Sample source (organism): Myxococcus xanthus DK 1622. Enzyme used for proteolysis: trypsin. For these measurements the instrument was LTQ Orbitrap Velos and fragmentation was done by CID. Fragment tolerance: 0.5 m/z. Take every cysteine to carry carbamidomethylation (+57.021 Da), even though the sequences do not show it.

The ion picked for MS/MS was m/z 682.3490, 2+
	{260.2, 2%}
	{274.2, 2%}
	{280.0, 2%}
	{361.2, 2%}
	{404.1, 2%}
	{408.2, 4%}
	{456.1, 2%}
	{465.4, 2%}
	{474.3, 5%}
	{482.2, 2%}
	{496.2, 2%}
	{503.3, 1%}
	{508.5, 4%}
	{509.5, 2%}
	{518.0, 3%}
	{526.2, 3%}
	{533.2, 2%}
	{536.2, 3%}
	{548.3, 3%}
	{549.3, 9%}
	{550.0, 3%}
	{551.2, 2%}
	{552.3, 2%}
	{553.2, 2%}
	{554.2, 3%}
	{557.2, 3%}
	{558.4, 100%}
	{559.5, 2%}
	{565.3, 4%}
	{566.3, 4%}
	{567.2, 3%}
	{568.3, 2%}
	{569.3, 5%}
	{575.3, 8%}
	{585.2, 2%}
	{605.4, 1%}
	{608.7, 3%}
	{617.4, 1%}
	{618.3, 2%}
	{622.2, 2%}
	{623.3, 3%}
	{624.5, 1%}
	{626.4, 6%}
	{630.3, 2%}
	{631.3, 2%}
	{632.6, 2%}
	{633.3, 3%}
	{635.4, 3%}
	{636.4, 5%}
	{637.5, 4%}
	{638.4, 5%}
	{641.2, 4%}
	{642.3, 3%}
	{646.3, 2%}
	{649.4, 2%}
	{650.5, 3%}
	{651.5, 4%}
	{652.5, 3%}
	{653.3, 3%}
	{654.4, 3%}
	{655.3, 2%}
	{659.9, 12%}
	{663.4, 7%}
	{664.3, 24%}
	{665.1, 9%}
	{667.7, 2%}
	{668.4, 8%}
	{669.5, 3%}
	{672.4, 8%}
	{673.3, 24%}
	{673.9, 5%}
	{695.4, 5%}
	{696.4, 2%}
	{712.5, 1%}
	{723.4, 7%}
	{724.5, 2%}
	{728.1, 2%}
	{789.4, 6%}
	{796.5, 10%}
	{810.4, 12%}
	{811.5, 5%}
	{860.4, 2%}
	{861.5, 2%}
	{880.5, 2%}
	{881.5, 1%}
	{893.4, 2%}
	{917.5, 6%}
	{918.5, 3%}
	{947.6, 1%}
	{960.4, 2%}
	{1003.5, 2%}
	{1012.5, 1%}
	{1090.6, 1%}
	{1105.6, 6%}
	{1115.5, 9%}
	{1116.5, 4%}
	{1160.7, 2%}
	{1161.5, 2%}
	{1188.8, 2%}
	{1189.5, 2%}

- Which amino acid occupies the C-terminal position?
  Lysine [K].

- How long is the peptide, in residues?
  It contains 14 residues.

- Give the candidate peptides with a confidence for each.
  FTPTGAGTQVAEGK - very high, 99%

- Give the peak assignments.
    558.4 y12^2
  673.3 precursor-H2O^2
  549.3 y12-H2O^2
  1115.5 y12
  575.3 b6
  789.4 y8
  917.5 y10
  1116.5 y12 isotope
  557.2 b6-H2O
  918.5 y10 isotope
  1160.7 b12
  861.5 b9

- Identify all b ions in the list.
  b6, b9 and b12.

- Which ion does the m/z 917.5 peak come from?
  m/z 917.5 is assigned as y10, that is, the last 10 residues (GAGTQVAEGK), charge 1+.

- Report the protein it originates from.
  3-oxoacid CoA-transferase family, subunit A (MXAN_3790, Q1D5V1), residues 118 to 131.